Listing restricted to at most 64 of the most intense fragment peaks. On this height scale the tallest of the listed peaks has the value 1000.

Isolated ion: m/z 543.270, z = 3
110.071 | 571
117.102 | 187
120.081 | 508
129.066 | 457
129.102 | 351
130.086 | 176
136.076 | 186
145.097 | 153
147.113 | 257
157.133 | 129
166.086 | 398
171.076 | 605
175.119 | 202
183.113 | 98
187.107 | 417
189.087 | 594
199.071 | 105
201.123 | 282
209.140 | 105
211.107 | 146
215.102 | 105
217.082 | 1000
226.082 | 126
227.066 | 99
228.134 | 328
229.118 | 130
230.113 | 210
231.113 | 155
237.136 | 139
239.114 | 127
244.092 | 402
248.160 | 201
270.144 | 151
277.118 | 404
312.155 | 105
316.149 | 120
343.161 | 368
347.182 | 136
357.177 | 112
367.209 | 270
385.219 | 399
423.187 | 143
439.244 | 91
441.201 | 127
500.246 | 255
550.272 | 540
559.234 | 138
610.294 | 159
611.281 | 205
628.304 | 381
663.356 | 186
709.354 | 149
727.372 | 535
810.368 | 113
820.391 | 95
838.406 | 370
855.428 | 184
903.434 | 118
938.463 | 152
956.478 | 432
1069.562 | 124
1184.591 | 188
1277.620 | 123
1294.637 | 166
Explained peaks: y1+ +K at 147.113, y2+ +T at 248.160, y3+ +H at 385.219, y4+ +D at 500.246, y5+ +Q at 628.304, y6+ +V at 727.372, y7+ +Q at 855.428, y8+ +T at 956.478, y9+ +L at 1069.562, y10+ +D at 1184.591, b2+ +TD at 217.082, b3+ +V at 316.149, b5+ +QD at 559.234, y1-H2O+ at 129.102, y1-NH3+ at 130.086, y3-H2O+ at 367.209, y5-H2O+ at 610.294, y5-NH3+ at 611.281, y7-NH3+ at 838.406, y8-H2O+ at 938.463, y11-H2O+ at 1294.637, b2-H2O+ at 199.071, a2+ at 189.087, int. DV-CO at 187.107, int. DL-CO at 201.123, int. DV at 215.102, int. VQ at 228.134, int. DL at 229.118, int. TQ at 230.113, int. HT at 239.114, int. QD at 244.092, int. DVQ at 343.161, int. QDL at 357.177, immonium H at 110.071
Hits:
- TDVQDLTQVQDHTK, 0.99
Matched intensity: 61% | Source protein: Uncharacterized protein LOC118267707 isoform X1 (LOC118267707, A0A9R0D2E9) | Position in protein: 727-740 | Protein's organism: Spodoptera frugiperda | Observed mass: 1626.788 Da | Peptide ends: one end was not made by the enzyme | Order not shown by the fragments: T1-D2

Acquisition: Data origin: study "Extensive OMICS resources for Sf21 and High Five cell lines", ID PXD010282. Organisms in this study: Spodoptera frugiperda and Trichoplusia ni. The sample: strain: Sf21; material: cells; extract: tryptic peptides, high pH reversed-phase prefractionated; method: MaxQuant Andromeda peak list, HCD FTMS. Proteins were digested with trypsin. Fragment m/z values are singly charged equivalents where a charge could be assigned, and as recorded otherwise.